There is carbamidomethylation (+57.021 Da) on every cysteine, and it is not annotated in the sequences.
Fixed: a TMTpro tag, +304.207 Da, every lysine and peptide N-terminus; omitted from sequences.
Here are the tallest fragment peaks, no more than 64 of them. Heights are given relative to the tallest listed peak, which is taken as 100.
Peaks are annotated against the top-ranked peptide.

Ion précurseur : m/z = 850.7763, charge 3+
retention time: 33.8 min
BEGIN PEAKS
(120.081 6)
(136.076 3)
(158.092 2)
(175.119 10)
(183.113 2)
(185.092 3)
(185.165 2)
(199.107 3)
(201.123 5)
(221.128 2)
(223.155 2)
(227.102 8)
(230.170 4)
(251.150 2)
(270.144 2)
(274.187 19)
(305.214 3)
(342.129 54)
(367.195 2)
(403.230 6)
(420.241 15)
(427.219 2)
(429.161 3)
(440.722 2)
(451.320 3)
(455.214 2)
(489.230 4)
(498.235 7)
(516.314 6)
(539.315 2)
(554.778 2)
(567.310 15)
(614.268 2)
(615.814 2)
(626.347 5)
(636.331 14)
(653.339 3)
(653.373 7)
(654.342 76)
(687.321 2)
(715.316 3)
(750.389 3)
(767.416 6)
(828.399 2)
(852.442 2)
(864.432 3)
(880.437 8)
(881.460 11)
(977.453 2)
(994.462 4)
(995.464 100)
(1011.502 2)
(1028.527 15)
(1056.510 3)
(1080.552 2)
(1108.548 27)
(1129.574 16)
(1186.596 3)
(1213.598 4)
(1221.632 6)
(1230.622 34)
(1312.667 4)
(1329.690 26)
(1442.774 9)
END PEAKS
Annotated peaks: y1 +R at 175.119, y2 +V at 274.187, y3 +E at 403.230, y4 +I at 516.314, y5 +H at 653.373, y6 +N at 767.416, y7 +N at 881.460, y8 +F at 1028.527, y9 +T at 1129.574, y10 +T at 1230.622, y10^2 at 615.814, y11 +V at 1329.690, y12 +I at 1442.774, b1 +D at 420.241, b2 +F at 567.310, b3 +S at 654.342, b5 +PE at 880.437, b6 +D at 995.464, b7 +I at 1108.548, b8 +I at 1221.632, y1-17 at 158.092, y6-17 at 750.389, y7-17 at 864.432, y8-17 at 1011.502, y10-17 at 1213.598, y11-17 at 1312.667, b3-18 at 636.331, b6-18 at 977.453, a2 at 539.315, a3 at 626.347, a5 at 852.442, a7 at 1080.552, internal VT-18 at 183.113, internal SP at 185.092, internal PE-28 at 199.107, internal VT at 201.123, internal HI-28 at 223.155, internal PE at 227.102, internal HI at 251.150, internal PED at 342.129, internal SPED at 429.161, internal PEDI at 455.214, Imm-F at 120.081, whole tag at 305.214
Interpretation: DFSPEDIIVTTFNNHIEVR [99%]
PTMs: only the fixed ones; Molecular formula: C108[13C]7H177N27[15N]2O36; Precursor error: -0.6 ppm; Share of listed intensity explained: 91%; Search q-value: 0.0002; Source protein: Heat shock protein beta-7 (Hspb7, P35385); Stretches of unproven order: P4-E5

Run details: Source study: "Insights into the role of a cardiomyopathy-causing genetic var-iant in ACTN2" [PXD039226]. Origin (species): Mus musculus. Sample conditions: strain: C57BL/6J; material: embryonic heart ventricle; time: embryonic day 15.5; multiplexed genotypes: wild type and homozygous Actn2 p.Met228Thr (6 each). Protease: trypsin. The data come from Q Exactive HF.